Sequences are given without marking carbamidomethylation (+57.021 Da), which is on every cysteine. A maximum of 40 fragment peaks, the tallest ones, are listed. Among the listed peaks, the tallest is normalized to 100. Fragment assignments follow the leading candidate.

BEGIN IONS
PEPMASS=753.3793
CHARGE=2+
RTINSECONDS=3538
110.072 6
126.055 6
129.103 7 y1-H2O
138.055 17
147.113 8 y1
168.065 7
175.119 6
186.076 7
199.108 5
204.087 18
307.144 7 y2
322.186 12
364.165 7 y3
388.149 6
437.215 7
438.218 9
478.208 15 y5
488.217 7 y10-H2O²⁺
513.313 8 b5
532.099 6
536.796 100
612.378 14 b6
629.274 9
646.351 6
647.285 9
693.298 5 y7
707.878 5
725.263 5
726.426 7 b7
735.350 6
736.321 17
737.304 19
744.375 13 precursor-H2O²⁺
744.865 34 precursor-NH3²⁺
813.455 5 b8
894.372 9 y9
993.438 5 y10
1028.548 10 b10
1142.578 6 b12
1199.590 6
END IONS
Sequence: RGSLVVNSSQGGGCK (99%)
Modifications: only the fixed ones
Calculated monoisotopic mass: 1504.7416 Da
Intensity explained: 36%
Cleavages seen: 8 of 14
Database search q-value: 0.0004
Neutral mass: 1504.744 Da
Order not shown by the fragments: R1-V5, S9-Q10

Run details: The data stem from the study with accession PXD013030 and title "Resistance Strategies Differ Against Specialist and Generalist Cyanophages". The sample: organism: Synechococcus; treatment: cyanophage infection. The sample was digested using trypsin. MS2 spectra: HCD, acquired on Q Exactive.